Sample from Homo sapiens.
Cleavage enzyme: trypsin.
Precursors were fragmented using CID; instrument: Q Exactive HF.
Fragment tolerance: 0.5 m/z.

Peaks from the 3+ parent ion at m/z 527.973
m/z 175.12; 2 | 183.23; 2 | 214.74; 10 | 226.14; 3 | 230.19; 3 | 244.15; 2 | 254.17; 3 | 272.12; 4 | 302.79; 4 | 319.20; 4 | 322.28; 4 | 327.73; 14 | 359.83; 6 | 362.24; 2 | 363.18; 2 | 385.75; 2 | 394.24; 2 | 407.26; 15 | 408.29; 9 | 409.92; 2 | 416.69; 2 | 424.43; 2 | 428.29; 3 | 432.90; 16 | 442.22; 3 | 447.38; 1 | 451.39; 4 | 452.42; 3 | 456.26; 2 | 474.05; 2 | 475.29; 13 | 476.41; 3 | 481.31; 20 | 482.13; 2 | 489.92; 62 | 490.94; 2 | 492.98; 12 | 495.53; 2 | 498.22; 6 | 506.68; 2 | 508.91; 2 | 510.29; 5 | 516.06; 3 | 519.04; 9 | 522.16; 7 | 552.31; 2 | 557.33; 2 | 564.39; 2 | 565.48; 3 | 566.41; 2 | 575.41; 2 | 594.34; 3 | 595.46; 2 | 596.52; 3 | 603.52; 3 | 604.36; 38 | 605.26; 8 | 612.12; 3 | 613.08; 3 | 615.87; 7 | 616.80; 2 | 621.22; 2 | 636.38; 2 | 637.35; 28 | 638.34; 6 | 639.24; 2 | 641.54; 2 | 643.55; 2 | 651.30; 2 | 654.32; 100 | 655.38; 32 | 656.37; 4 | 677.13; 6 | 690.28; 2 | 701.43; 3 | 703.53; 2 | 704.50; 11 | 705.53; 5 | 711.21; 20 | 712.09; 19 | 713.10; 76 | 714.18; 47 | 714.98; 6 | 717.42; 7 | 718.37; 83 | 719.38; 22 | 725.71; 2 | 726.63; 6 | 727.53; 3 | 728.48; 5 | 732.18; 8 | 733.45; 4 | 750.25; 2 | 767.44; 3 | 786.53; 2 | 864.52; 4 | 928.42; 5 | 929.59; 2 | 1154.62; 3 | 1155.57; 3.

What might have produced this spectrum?
[+304.2071]-GLENPLPERPR
ID confidence: confident, 99%
Lower-ranked matches: none

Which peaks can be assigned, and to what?
y1+ = 175.12, y2+ = 272.12, y3+ = 428.29, y3++ = 214.74, y5+ = 654.32, y5++ = 327.73, y6+ = 767.44, y7+ = 864.52, y7++ = 432.90, y8++ = 489.92, b1+ = 362.24, b2+ = 475.29, b3+ = 604.36, b4+ = 718.37, b6+ = 928.42, b8+ = 1154.62, b10++ = 704.50, y2-H2O+ = 254.17, y5-NH3+ = 637.35, b2+ iso1 = 476.41, b3+ iso1 = 605.26, y5-NH3+ iso1 = 638.34, y5+ iso1 = 655.38, b4+ iso1 = 719.38, b6+ iso1 = 929.59, b8+ iso1 = 1155.57

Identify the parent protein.
Serine/threonine-protein kinase PLK1 (PLK1, P53350), residues 346 to 356.

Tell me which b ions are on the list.
b1, b2, b3, b4, b6, b8 and b10.

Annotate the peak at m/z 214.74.
The peak at m/z 214.74 belongs to y3++, i.e. the last 3 residues (RPR), charge 2+.